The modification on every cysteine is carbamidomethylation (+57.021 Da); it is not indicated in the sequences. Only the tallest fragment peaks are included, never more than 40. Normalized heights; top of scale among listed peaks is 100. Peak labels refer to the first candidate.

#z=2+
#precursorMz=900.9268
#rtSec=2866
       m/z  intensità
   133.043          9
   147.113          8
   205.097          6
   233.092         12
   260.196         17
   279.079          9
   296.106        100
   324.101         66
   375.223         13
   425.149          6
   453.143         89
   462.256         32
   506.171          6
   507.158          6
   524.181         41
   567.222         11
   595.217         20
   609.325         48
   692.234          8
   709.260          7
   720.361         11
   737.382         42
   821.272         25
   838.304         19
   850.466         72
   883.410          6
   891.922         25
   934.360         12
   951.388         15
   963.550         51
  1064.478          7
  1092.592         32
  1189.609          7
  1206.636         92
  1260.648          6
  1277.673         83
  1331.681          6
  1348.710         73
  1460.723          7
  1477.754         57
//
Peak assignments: 133.043 a1; 147.113 y1; 260.196 y2; 296.106 a2; 324.101 b2; 375.223 y3; 425.149 a3; 453.143 b3; 462.256 y4; 506.171 b4-H2O; 524.181 b4; 567.222 a5; 595.217 b5; 609.325 y5; 692.234 b6-NH3; 709.260 b6; 720.361 y6-NH3; 737.382 y6; 821.272 b7-NH3; 838.304 b7; 850.466 y7; 891.922 precursor-H2O++; 934.360 b8-NH3; 951.388 b8; 963.550 y8; 1064.478 b9; 1092.592 y9; 1189.609 y10-NH3; 1206.636 y10; 1260.648 y11-NH3; 1277.673 y11; 1331.681 y12-NH3; 1348.710 y12; 1460.723 y13-NH3; 1477.754 y13
Candidate peptides:
- CYEAANEILQFSDLK | high
PTMs: only the fixed ones; Formula: C79H121N19O27S; Calculated mass: 1799.8400 Da; Error: -0.5 ppm; Share of listed intensity explained: 97%; Observed mass: 1799.839 Da; Residues the ladder does not order: C1-Y2

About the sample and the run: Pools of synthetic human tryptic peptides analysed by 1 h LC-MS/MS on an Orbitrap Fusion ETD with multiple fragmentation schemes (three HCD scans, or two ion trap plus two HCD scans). Fragmentation was carried out by HCD. Origin: chemical peptide synthesis.